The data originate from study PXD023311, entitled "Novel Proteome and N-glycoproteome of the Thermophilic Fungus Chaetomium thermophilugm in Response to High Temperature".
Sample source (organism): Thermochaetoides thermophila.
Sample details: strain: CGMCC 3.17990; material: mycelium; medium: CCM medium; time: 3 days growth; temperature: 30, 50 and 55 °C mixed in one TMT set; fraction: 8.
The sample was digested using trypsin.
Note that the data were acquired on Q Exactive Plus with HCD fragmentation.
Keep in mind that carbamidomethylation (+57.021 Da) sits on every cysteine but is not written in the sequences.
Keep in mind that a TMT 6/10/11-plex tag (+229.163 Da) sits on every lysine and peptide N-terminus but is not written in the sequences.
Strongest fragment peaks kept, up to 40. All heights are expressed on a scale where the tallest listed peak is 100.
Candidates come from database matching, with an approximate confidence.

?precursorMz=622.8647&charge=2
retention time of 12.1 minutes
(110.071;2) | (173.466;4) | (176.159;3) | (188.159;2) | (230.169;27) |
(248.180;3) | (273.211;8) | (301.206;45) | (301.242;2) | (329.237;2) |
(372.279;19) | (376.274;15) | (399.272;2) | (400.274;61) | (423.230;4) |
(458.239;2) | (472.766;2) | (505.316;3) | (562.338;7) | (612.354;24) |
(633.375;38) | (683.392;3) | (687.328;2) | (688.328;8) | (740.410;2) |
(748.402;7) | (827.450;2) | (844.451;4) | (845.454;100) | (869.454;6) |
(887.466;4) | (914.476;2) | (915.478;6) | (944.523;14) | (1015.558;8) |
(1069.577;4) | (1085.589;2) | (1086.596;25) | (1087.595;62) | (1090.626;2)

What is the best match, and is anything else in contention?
{"AVPDAGEK": "99%"}

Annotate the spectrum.
230.169 -> intact tag, 273.211 -> a1, 301.206 -> b1, 372.279 -> a2, 376.274 -> y1, 400.274 -> b2, 423.230 -> y6++, 472.766 -> y7++, 505.316 -> y2, 562.338 -> y3, 612.354 -> b4, 633.375 -> y4, 683.392 -> b5, 740.410 -> b6, 748.402 -> y5, 827.450 -> y6-H2O, 845.454 -> y6, 869.454 -> b7, 944.523 -> y7

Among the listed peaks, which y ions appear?
y1, y2, y3, y4, y5, y6 and y7.

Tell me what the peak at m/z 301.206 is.
The identity of the m/z 301.206 peak is b1: the first residue (A), charge 1+.

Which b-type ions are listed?
b1, b2, b4, b5, b6 and b7.